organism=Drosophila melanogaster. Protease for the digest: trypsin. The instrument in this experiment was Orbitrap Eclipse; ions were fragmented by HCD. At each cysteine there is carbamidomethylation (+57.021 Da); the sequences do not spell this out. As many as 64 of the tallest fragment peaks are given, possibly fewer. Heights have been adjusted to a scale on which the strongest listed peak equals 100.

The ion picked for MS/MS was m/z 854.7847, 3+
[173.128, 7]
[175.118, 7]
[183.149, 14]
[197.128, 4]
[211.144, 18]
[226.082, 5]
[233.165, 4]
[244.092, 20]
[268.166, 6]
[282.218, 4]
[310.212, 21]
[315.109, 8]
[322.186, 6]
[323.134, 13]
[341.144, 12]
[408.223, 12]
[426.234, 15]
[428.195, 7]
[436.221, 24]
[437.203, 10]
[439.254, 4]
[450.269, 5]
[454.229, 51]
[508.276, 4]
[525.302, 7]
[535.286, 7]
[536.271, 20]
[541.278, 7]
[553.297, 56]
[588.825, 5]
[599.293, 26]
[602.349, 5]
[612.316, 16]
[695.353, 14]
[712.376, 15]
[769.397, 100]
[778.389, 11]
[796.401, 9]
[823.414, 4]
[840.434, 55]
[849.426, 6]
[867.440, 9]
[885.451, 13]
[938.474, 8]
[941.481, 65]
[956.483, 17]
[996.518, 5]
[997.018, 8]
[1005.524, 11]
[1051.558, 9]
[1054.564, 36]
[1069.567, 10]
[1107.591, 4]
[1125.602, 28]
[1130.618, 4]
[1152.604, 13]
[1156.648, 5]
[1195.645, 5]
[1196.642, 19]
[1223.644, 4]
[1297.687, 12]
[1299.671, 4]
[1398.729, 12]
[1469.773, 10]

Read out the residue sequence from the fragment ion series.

The precursor at m/z 854.7847 with charge 3+ has a neutral mass of 2561.332 Da.

The y series is read from the C-terminus and starts from water plus a proton (19.018):
y1 175.118: +156.100 = R
y2 322.186: +147.068 = F
y4 599.293: +277.107 = maybe N + Y; order not shown
y5 712.376: +113.083 = L/I
y6 769.397: +57.021 = G
y7 840.434: +71.037 = A
y8 941.481: +101.047 = T
y9 1054.564: +113.083 = L/I
y10 1125.602: +71.038 = A
y11 1196.642: +71.040 = A
y12 1297.687: +101.045 = T
y13 1398.729: +101.042 = T
y14 1469.773: +71.044 = A
The gap from the last y ion to the whole peptide (MH+) is 1092.57, which corresponds to a stretch that the mass alone does not identify

b series, reading in from the N-terminus, initial value a proton (1.007):
b2 244.092: +243.085 = maybe D + Q, or E + N, or G + W; order not shown
b3 341.144: +97.052 = P
b4 454.229: +113.085 = L/I
b5 553.297: +99.068 = V

The complement of y 1469.773 lies 540.28 from b 553.297: a stretch that the mass alone does not identify

Putting the steps together: [gap 243.085]PLV[gap 540.28]ATTAALTAGL[gap 277.107]FR. This is not a full sequence. Leu and Ile weigh the same, so both are written L.

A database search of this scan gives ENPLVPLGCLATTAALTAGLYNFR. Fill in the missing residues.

243.085 Da is EN, whose residues add up to 243.086.
540.28 Da is PLGC[+57.0215]L, whose residues add up to 540.273.
277.107 Da is YN, whose residues add up to 277.106.
Total: 2561.331 Da calculated, 2561.332 Da from the precursor.

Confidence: almost certain, 99%
Explained peaks: y1 (175.118) | y2 (322.186) | y4 (599.293) | y5 (712.376) | y6 (769.397) | y7 (840.434) | y8 (941.481) | y9 (1054.564) | y10 (1125.602) | y11 (1196.642) | y12 (1297.687) | y13 (1398.729) | y14 (1469.773) | y19²⁺ (1005.524) | b2 (244.092) | b3 (341.144) | b4 (454.229) | b5 (553.297) | y5-NH3 (695.353) | y7-NH3 (823.414) | y10-H2O (1107.591) | y19-H2O²⁺ (996.518) | y19-NH3²⁺ (997.018) | b2-H2O (226.082) | b3-H2O (323.134) | b4-H2O (436.221) | b4-NH3 (437.203) | b5-H2O (535.286) | b5-NH3 (536.271) | a4 (426.234) | a5 (525.302) | int. PL-CO (183.149) | int. VP (197.128) | int. PL (211.144) | int. PLG (268.166) | int. PLV (310.212) | int. PLGC (428.195) | int. PLGCL (541.278) | int. PLGCLA (612.316)